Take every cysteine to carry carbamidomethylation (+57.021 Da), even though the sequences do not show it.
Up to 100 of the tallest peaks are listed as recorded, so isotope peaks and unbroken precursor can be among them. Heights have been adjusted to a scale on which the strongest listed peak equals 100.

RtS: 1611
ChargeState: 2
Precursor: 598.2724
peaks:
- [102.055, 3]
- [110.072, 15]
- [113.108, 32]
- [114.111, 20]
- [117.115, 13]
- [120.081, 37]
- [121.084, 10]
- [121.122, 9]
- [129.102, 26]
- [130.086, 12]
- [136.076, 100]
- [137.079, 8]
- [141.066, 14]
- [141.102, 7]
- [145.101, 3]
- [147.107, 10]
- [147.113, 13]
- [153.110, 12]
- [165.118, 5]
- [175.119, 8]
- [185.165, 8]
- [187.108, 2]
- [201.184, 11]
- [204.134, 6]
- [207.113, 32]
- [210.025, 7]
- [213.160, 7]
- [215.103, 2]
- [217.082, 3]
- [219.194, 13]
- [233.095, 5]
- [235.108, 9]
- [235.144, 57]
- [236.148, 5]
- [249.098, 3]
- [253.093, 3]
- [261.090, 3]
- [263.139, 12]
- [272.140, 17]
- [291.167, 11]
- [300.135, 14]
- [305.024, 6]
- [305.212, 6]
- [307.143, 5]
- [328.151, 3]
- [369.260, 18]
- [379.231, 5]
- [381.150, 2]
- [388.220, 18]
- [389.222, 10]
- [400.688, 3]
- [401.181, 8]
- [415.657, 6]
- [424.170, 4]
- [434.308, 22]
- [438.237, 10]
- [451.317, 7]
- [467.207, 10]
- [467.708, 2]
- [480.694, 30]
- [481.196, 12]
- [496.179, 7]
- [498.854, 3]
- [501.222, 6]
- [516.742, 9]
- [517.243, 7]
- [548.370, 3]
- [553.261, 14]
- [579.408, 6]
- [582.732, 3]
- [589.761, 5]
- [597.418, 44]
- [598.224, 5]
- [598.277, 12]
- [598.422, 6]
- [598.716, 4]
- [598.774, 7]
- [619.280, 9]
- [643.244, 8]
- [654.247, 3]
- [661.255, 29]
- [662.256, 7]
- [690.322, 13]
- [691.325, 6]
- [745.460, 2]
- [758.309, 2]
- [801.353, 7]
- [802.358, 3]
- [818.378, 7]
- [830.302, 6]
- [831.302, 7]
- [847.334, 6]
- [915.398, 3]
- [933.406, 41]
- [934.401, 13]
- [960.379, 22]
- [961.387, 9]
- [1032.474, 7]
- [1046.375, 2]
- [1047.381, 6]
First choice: YVDQHDFSGK (almost certain)
PTMs: none | Calculated monoisotopic mass: 1194.5306 Da | Explained intensity: 48% | Bond coverage: 9 of 9 | Order taken from the database: none
Ion assignments: 136.08 -> immonium Y, 235.14 -> a2, 933.41 -> y8, 120.08 -> immonium F, 207.11 -> internal FS-CO, 129.10 -> y1-H2O, 110.07 -> immonium H, 553.26 -> y5, 147.11 -> y1, 690.32 -> y6, 263.14 -> b2, 598.28 -> precursor^2, 130.09 -> y1-NH3, 291.17 -> y3, 467.21 -> y8^2, 121.08 -> immonium F M+1, 438.24 -> y4, 516.74 -> y9^2, 235.11 -> internal FS, 137.08 -> immonium Y M+1, 401.18 -> y7-NH3^2, 1032.47 -> y9, 496.18 -> internal DQHD, 598.77 -> precursor^2 M+1, 801.35 -> y7-NH3, 517.24 -> y9^2 M+1, 818.38 -> y7, 204.13 -> y2, 691.33 -> y6 M+1, 589.76 -> precursor-NH3^2, 236.15 -> a2 M+1, 400.69 -> y7-H2O^2, 253.09 -> internal HD, 915.40 -> y8-H2O, 802.36 -> y7-NH3 M+1, 467.71 -> y8^2 M+1, 187.11 -> y2-NH3, 381.15 -> internal DQH, 215.10 -> internal VD, 758.31 -> b6

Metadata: The sample derives from Homo sapiens. Sample conditions: material: kidney tissue; method: LC-MS/MS, Q Exactive HF. These are HCD spectra.